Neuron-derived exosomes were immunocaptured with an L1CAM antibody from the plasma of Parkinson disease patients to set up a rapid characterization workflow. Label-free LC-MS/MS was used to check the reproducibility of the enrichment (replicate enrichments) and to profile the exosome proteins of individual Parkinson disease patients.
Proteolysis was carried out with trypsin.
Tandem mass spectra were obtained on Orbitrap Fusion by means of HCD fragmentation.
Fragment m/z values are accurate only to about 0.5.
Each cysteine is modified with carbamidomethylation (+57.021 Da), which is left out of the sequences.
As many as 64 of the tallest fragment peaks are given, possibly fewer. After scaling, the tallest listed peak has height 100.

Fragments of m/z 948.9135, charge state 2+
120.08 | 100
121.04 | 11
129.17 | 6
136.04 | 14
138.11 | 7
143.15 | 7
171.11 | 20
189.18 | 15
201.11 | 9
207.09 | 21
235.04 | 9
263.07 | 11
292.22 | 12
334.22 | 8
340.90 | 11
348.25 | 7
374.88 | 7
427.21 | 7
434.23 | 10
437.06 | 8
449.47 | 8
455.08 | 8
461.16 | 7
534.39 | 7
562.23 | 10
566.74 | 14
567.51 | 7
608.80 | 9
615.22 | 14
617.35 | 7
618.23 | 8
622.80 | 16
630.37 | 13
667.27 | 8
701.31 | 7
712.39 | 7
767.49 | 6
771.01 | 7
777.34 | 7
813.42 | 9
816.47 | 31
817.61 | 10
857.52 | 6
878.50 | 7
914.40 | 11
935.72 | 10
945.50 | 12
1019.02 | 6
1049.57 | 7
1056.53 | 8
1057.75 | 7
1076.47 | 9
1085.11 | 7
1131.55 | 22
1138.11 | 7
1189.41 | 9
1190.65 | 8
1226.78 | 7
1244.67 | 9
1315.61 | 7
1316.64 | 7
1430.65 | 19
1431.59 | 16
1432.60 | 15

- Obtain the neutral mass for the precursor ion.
  Evaluating 2 × (m/z − 1.00728) gives 1895.812 Da.

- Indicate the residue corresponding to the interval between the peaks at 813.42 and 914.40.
  The observed gap, 100.98, agrees with the residue mass of threonine (T), 101.05.

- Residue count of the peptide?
  17 residues.

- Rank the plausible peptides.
  1. FGSYCPTTCGIADFLST (prob. 0.99)

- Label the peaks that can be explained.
  y2 207.09
b3 292.22
b4 455.08
b5 615.22
b6 712.39
b7 813.42
b8 914.40
b10 1131.55
b11 1244.67
b12 1315.61
b13 1430.65
y2-18 189.18
b4-18 437.06
b9-18 1056.53
a4 427.21
imm(Y) 136.04
b12+i 1316.64
b13+i 1431.59

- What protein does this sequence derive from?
  Fibrinogen gamma chain (FGG, P02679), residues 41 to 57.

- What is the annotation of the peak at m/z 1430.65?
  m/z 1430.65 is due to b13, that is, the first 13 residues (FGSYCPTTCGIAD), charge 1+.

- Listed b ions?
  b3, b4, b5, b6, b7, b8, b10, b11, b12 and b13.